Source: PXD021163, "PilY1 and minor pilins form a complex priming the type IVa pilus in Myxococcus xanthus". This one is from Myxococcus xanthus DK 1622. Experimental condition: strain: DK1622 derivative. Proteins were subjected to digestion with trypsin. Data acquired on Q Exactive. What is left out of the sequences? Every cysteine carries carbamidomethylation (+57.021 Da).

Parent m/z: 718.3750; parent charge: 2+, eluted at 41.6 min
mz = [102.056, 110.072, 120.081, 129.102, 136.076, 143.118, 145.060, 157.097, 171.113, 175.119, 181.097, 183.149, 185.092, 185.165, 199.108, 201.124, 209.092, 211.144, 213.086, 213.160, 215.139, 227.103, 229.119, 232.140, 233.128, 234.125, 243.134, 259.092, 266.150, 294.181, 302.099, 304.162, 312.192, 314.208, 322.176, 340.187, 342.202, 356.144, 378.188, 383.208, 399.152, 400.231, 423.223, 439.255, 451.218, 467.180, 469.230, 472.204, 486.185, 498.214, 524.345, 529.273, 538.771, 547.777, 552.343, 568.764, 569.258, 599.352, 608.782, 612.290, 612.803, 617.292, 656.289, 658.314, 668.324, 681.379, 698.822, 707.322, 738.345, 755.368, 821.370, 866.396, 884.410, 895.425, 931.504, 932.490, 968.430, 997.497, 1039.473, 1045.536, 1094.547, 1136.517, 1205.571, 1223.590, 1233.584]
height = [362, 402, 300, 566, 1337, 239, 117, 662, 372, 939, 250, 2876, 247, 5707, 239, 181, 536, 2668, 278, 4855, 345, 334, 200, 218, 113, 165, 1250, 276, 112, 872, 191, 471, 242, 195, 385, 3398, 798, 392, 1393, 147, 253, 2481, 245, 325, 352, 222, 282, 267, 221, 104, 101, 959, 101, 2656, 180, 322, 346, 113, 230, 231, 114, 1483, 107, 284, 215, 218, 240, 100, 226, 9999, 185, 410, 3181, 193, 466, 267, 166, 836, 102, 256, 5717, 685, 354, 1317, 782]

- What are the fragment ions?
  175.119 → y1 +R
232.140 → y2 +G
400.231 → y4 +PA
529.273 → y5 +E
658.314 → y6 +E
755.368 → y7 +P
378.188 → y7++
884.410 → y8 +E
997.497 → y9 +I
1094.547 → y10 +P
547.777 → y10++
1223.590 → y11 +E
213.160 → b2 +VI
342.202 → b3 +E
439.255 → b4 +P
552.343 → b5 +I
681.379 → b6 +E
383.208 → y4-NH3
738.345 → y7-NH3
866.396 → y8-H2O
538.771 → y10-H2O++
1205.571 → y11-H2O
185.165 → a2
314.208 → a3
524.345 → a5
183.149 → internal-PI-CO
199.108 → internal-EP-CO
209.092 → internal-EP-H2O
211.144 → internal-PI
215.139 → internal-IE-CO
227.103 → internal-EP
243.134 → internal-IE
259.092 → internal-EE
322.176 → internal-IEP-H2O
340.187 → internal-IEP
356.144 → internal-EPE
469.230 → internal-EPIE
102.056 → imm(E)

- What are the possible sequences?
  VIEPIEPEEPAGR
Confidence in the match: very strong
Not ruled out: none in contention

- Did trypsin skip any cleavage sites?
  Count: 0.

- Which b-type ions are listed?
  b2, b3, b4, b5 and b6.

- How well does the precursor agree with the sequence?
  The error is 0.0 ppm relative to the theoretical m/z of 718.3750.

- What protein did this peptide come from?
  Conserved domain protein (MXAN_5724, Q1D0G1), residues 59 to 71.